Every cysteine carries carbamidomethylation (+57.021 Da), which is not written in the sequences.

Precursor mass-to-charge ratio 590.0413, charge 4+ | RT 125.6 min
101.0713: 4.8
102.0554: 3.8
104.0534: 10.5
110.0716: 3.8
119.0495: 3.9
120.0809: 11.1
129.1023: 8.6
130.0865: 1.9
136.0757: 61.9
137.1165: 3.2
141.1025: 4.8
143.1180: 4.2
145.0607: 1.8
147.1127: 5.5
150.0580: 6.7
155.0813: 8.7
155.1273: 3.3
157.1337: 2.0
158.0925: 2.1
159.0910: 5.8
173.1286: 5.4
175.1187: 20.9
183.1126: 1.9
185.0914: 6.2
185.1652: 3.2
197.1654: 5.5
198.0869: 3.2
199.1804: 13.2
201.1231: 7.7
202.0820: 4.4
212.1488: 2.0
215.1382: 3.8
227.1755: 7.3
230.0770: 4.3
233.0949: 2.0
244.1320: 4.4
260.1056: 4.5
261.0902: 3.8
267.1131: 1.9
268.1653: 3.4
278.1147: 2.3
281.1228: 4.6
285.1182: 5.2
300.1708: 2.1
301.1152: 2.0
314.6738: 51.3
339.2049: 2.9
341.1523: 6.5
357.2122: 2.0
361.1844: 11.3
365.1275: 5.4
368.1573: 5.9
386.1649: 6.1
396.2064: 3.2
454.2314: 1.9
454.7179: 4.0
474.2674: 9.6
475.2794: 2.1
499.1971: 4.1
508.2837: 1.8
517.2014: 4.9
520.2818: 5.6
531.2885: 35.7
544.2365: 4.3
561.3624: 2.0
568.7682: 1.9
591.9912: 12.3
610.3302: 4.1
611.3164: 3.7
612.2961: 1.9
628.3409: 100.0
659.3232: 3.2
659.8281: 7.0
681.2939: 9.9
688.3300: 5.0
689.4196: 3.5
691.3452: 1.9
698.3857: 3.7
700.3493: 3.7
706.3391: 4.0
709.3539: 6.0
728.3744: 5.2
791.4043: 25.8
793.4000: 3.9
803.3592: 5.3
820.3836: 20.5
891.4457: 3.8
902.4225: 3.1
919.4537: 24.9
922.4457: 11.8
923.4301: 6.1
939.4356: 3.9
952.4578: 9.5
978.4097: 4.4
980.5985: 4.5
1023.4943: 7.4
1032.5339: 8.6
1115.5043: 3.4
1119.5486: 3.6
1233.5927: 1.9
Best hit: KDLYAN(deam)NVLSGGTTMYPGIADR (90%); else KDLYANN(deam)VLSGGTTMYPGIADR (10%)
Modifications: deamidation on N6
Calculated monoisotopic mass: 2356.1369 Da
Share of listed intensity explained: 64%
Cleavages seen: 15 of 21
Order taken from the database: K1-D2, A5-N6, S10-T13, A20-D21
Matched peaks for the first candidate:
m/z 628.3409: y6
m/z 136.0757: imm(Y)
m/z 314.6738: y6++
m/z 531.2885: y5
m/z 791.4043: y7
m/z 919.4537: b8
m/z 175.1187: y1
m/z 820.3836: b7
m/z 922.4457: y8
m/z 361.1844: y3
m/z 104.0534: imm(M)
m/z 474.2674: y4
m/z 155.0813: internal PG
m/z 1032.5339: b9
m/z 201.1231: internal LS
m/z 1023.4943: y9
m/z 709.3539: b14-H2O++
m/z 520.2818: b4
m/z 173.1286: internal LS-CO
m/z 803.3592: b7-NH3
m/z 688.3300: b6-H2O
m/z 202.0820: internal SGG
m/z 244.1320: b2
m/z 230.0770: internal N(deam)N
m/z 610.3302: y6-H2O
m/z 706.3391: b6
m/z 611.3164: y6-NH3
m/z 268.1653: internal PGI
m/z 659.3232: b13-NH3++
m/z 396.2064: y7++
m/z 902.4225: b8-NH3
m/z 339.2049: b3-H2O
m/z 158.0925: y1-NH3
m/z 233.0949: internal TM
m/z 301.1152: internal AN(deam)N
m/z 357.2122: b3
m/z 183.1126: internal LS-H2O
m/z 454.2314: internal PGIAD
m/z 145.0607: internal SG

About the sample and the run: Sample organism: Homo sapiens. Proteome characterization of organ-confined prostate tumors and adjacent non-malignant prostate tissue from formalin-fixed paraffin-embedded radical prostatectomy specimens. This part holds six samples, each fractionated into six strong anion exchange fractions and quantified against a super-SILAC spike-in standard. Recorded for this sample: material: prostate tissue, FFPE radical prostatectomy; extract: whole cell protein extract, FASP digest; method: super-SILAC spike-in, SAX fractionation, Q Exactive. The proteins were cleaved with trypsin. Peptide fragmentation: HCD.